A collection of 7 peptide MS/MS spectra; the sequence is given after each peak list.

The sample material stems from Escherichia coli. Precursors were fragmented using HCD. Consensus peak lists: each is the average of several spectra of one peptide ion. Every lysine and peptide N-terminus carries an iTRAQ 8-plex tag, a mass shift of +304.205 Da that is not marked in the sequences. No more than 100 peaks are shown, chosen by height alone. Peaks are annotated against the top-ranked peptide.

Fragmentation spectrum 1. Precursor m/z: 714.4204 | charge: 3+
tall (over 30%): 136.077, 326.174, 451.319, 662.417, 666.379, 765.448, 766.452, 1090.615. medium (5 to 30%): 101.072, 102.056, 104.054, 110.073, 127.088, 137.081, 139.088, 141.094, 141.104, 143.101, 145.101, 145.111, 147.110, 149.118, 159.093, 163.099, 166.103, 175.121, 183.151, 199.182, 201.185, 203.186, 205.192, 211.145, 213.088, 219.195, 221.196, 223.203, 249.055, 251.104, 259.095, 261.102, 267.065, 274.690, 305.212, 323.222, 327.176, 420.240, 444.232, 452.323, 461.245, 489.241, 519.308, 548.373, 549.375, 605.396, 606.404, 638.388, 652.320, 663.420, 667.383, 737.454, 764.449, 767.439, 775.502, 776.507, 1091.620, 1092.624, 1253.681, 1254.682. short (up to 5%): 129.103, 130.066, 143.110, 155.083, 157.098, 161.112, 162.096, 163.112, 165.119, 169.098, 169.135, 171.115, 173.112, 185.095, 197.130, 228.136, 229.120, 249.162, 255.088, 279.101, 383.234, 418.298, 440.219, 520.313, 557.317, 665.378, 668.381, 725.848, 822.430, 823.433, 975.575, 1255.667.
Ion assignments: 451.319 (y1); 548.373 (y2); 274.690 (y2(2+)); 605.396 (y3); 662.417 (y4); 775.502 (y5); 420.240 (b1); 519.308 (b2); 666.379 (b3); 765.448 (b4); 975.575 (b6); 1090.615 (b7); 1253.681 (b8); 638.388 (a3); 737.454 (a4); 127.088 (internal GP-CO); 155.083 (internal GP); 169.135 (internal VP-CO); 171.115 (internal IG); 183.151 (internal PI-CO); 197.130 (internal VP); 211.145 (internal PI); 228.136 (internal IGG); 229.120 (internal ID); 251.104 (internal DY-CO); 279.101 (internal DY); 326.174 (internal PID); 489.241 (internal PIDY); 136.077 (immonium Y); 305.212 (whole tag); 137.081 (immonium Y+i); 327.176 (internal PID+i); 452.323 (y1+i); 520.313 (b2+i); 549.375 (y2+i); 606.404 (y3+i); 663.420 (y4+i); 667.383 (b3+i); 668.381 (b3+2i); 766.452 (b4+i); 776.507 (y5+i); 1091.620 (b7+i); 1092.624 (b7+2i); 1254.682 (b8+i); 1255.667 (b8+2i)
Assignment: DVFVPIDYIIGGPK [99%]
PTMs: only the fixed ones | Chemical formula: C88[13C]14H161N21[15N]2O26 | Species: Escherichia coli

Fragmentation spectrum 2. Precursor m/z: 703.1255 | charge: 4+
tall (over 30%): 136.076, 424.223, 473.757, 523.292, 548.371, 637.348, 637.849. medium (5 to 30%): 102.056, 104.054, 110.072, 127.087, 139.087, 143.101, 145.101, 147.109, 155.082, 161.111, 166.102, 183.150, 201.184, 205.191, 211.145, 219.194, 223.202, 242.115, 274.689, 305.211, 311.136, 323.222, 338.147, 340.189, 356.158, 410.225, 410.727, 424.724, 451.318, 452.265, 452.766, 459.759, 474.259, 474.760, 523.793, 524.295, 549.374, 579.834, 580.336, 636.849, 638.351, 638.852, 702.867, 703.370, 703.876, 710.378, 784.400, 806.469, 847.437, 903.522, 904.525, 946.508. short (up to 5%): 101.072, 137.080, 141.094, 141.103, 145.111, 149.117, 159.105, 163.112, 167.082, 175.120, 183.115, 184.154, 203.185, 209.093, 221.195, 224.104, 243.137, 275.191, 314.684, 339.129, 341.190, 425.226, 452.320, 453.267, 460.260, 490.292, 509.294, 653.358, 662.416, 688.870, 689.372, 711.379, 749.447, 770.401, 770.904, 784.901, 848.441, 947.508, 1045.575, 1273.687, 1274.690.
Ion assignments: 451.318 (y1); 548.371 (y2); 274.689 (y2(2+)); 662.416 (y3); 749.447 (y4); 806.469 (y5); 903.522 (y6); 452.265 (y6(2+)); 490.292 (b2); 653.358 (b3); 710.378 (b4); 847.437 (b5); 424.223 (b5(2+)); 946.508 (b6); 473.757 (b6(2+)); 1045.575 (b7); 523.292 (b7(2+)); 579.834 (b8(2+)); 1273.687 (b9); 637.348 (b9(2+)); 784.400 (b11(2+)); 127.087 (internal PG-CO); 155.082 (internal PG); 183.150 (internal PL-CO); 211.145 (internal PL); 224.104 (internal PGS-H2O); 242.115 (internal PGS); 243.137 (internal LE); 340.189 (internal PLE); 356.158 (internal PGSN); 101.072 (immonium Q); 102.056 (immonium E); 104.054 (immonium M); 110.072 (immonium H); 136.076 (immonium Y); 305.211 (whole tag); 137.080 (immonium Y+i); 184.154 (internal PL-CO+i); 275.191 (y2(2+)+i); 341.190 (internal PLE+i); 424.724 (b5(2+)+i); 425.226 (b5(2+)+2i); 452.320 (y1+i); 452.766 (y6(2+)+i); 453.267 (y6(2+)+2i); 474.259 (b6(2+)+i); 474.760 (b6(2+)+2i); 523.793 (b7(2+)+i); 524.295 (b7(2+)+2i); 549.374 (y2+i); 580.336 (b8(2+)+i); 637.849 (b9(2+)+i); 638.351 (b9(2+)+2i); 638.852 (b9(2+)+3i); 711.379 (b4+i); 784.901 (b11(2+)+i); 848.441 (b5+i); 904.525 (y6+i); 947.508 (b6+i); 1274.690 (b9+i)
Assignment: GQYGHVVIDMYPLEPGSNPK [99%]
PTMs: only the fixed ones | Chemical formula: C113[13C]14H197N31[15N]2O36S | Species: Escherichia coli

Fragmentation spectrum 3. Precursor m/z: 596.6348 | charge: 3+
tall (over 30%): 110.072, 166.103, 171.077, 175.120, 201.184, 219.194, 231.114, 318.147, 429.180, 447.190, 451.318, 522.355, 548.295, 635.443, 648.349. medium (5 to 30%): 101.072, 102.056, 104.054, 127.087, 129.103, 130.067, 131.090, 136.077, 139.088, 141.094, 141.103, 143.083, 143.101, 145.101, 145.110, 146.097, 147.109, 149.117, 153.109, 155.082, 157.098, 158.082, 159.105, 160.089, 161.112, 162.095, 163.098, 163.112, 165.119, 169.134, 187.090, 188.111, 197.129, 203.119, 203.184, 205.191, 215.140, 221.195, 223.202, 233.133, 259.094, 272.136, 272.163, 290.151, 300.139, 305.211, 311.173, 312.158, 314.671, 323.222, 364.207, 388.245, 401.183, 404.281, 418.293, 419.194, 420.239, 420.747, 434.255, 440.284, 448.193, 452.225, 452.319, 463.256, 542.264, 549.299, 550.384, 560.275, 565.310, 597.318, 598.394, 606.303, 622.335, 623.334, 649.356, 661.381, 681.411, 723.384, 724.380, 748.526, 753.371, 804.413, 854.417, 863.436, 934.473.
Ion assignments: 175.120 (y1); 452.225 (y3); 565.310 (y4); 622.335 (y5); 723.384 (y6); 854.417 (y7); 434.255 (b1); 548.295 (b2); 661.381 (b3); 863.436 (b5); 934.473 (b6); 272.136 (y2-NH3); 419.194 (y7-NH3(2+)); 102.056 (immonium E); 104.054 (immonium M); 136.077 (immonium Y); 305.211 (whole tag); 549.299 (b2+i); 623.334 (y5+i); 724.380 (y6+i)
Assignment: ENISDAMTGLYNR [90%]
PTMs: only the fixed ones | Chemical formula: C68[13C]7H122N21[15N]O26S | Species: Escherichia coli

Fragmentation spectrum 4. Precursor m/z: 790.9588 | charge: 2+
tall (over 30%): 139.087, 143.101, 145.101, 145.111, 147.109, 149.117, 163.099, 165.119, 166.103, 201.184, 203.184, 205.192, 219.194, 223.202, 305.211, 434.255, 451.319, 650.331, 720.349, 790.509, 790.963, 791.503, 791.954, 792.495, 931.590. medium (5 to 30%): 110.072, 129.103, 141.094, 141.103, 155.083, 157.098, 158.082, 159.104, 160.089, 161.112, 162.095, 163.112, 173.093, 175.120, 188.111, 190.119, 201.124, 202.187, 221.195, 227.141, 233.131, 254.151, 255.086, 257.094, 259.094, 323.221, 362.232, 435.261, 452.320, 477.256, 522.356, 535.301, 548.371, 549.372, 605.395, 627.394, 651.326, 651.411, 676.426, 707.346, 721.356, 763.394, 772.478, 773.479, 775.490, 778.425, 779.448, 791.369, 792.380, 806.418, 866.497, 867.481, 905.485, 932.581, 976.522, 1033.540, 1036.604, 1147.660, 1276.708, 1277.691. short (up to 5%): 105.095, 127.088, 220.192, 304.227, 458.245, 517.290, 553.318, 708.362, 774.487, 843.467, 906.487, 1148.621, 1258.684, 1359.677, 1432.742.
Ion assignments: 451.319 (y1); 548.371 (y2); 605.395 (y3); 676.426 (y4); 775.490 (y5); 931.590 (y7); 1147.660 (y9); 434.255 (b1); 535.301 (b2); 650.331 (b3); 707.346 (b4); 806.418 (b5); 905.485 (b6); 976.522 (b7); 1033.540 (b8); 517.290 (b2-H2O); 778.425 (a5); 790.963 (precursor(2+)); 305.211 (whole tag); 435.261 (b1+i); 452.320 (y1+i); 549.372 (y2+i); 651.326 (b3+i); 708.362 (b4+i); 906.487 (b6+i); 932.581 (y7+i)
Assignment: ETN[Deamidated]GVVAGPK [99%]
PTMs: deamidation on N3 | Chemical formula: C55[13C]14H117N17[15N]2O22 | Species: Escherichia coli

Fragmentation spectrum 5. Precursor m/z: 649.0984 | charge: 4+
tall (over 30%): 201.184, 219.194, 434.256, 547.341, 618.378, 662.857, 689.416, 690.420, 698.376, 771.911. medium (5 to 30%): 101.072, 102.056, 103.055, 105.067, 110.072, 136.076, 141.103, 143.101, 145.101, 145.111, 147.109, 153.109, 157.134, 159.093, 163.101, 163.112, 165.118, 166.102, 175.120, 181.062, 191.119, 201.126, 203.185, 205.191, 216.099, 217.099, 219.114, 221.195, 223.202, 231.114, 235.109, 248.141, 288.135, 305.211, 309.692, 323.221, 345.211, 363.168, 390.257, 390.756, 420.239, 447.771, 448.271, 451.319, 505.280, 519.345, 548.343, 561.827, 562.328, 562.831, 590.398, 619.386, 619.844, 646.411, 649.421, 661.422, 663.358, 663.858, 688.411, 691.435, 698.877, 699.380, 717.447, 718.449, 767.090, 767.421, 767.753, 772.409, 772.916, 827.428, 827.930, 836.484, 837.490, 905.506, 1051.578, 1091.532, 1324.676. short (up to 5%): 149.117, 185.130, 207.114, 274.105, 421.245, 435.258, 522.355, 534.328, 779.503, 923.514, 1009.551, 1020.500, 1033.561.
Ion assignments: 451.319 (y1); 779.503 (y4); 390.257 (y4(2+)); 447.771 (y5(2+)); 1009.551 (y6); 505.280 (y6(2+)); 561.827 (y7(2+)); 662.857 (y9(2+)); 698.376 (y10(2+)); 771.911 (y11(2+)); 434.256 (b1); 547.341 (b2); 618.378 (b3); 689.416 (b4); 836.484 (b5); 923.514 (b6); 1051.578 (b7); 691.435 (y3-NH3); 827.428 (y12-NH3(2+)); 905.506 (b6-H2O); 1033.561 (b7-H2O); 519.345 (a2); 661.422 (a4); 157.134 (internal LA-CO); 185.130 (internal LA); 191.119 (internal AF-CO); 207.114 (internal FS-CO); 216.099 (internal SQ); 217.099 (internal FS-H2O); 219.114 (internal AF); 235.109 (internal FS); 274.105 (internal ASD); 363.168 (internal FSQ); 101.072 (immonium Q); 102.056 (immonium E); 305.211 (whole tag); 390.756 (y4(2+)+i); 435.258 (b1+i); 448.271 (y5(2+)+i); 548.343 (b2+i); 562.328 (y7(2+)+i); 562.831 (y7(2+)+2i); 619.386 (b3+i); 663.358 (y9(2+)+i); 663.858 (y9(2+)+2i); 690.420 (b4+i); 698.877 (y10(2+)+i); 699.380 (y10(2+)+2i); 772.409 (y11(2+)+i); 772.916 (y11(2+)+2i); 827.930 (y12-NH3(2+)+i); 837.490 (b5+i)
Assignment: ELAAFSQFASDLDDATRK [99%]
PTMs: only the fixed ones | Chemical formula: C100[13C]14H181N29[15N]2O37 | Species: Escherichia coli

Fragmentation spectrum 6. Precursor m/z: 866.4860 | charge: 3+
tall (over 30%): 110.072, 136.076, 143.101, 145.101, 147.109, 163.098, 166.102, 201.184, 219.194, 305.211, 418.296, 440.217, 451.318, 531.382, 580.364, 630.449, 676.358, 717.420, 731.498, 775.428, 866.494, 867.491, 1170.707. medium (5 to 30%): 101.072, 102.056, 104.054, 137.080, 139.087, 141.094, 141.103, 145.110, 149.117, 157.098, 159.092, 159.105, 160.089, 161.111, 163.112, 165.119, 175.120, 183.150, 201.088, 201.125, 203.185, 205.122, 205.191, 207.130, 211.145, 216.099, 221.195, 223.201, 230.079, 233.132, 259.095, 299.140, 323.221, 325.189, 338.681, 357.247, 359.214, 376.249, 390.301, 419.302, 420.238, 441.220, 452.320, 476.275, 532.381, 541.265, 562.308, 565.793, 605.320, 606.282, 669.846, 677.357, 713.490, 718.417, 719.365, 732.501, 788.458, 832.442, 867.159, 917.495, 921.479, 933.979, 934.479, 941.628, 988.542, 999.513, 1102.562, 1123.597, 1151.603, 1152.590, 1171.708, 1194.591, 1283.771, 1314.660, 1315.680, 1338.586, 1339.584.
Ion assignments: 451.318 (y1); 580.364 (y2); 717.420 (y3); 359.214 (y3(2+)); 788.458 (y4); 917.495 (y5); 988.542 (y6); 1151.603 (y7); 1314.660 (y8); 933.979 (y13(2+)); 418.296 (b1); 531.382 (b2); 630.449 (b3); 731.498 (b4); 941.628 (b6); 1170.707 (b8); 1283.771 (b9); 713.490 (b4-H2O); 390.301 (a1); 866.494 (precursor(3+)); 325.189 (internal PIN); 440.217 (internal IYY); 102.056 (immonium E); 110.072 (immonium H); 136.076 (immonium Y); 305.211 (whole tag); 137.080 (immonium Y+i); 419.302 (b1+i); 441.220 (internal IYY+i); 452.320 (y1+i); 532.381 (b2+i); 718.417 (y3+i); 732.501 (b4+i); 934.479 (y13(2+)+i); 1152.590 (y7+i); 1171.708 (b8+i); 1315.680 (y8+i)
Assignment: IIVTPINDIYYAEAHEK [99%]
PTMs: only the fixed ones | Chemical formula: C106[13C]14H189N27[15N]2O34 | Species: Escherichia coli

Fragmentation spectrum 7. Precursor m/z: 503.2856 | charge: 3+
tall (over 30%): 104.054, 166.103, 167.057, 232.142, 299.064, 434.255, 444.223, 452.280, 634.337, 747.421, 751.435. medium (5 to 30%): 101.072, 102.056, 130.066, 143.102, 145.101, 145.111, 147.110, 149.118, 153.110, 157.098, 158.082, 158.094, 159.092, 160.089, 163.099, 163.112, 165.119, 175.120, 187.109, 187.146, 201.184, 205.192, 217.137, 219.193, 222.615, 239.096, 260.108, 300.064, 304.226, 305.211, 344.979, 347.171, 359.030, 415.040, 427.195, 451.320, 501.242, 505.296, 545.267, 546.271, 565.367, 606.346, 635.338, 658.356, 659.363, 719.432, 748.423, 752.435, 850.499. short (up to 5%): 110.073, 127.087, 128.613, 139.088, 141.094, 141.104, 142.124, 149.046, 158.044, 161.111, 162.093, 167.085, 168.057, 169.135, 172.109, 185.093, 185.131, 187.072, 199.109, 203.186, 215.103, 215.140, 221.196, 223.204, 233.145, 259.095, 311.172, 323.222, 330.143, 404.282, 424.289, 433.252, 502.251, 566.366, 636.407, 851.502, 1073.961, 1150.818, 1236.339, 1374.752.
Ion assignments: 175.120 (y1); 232.142 (y2); 347.171 (y3); 444.223 (y4); 222.615 (y4(2+)); 545.267 (y5); 658.356 (y6); 452.280 (b1); 565.367 (b2); 636.407 (b3); 751.435 (b4); 850.499 (b5); 158.094 (y1-NH3); 330.143 (y3-NH3); 427.195 (y4-NH3); 424.289 (a1); 305.211 (whole tag); 233.145 (y2+i); 546.271 (y5+i); 566.366 (b2+i); 659.363 (y6+i); 752.435 (b4+i); 851.502 (b5+i)
Assignment: FLADVITPDGR [99%]
PTMs: only the fixed ones | Chemical formula: C61[13C]7H110N17[15N]O20 | Species: Escherichia coli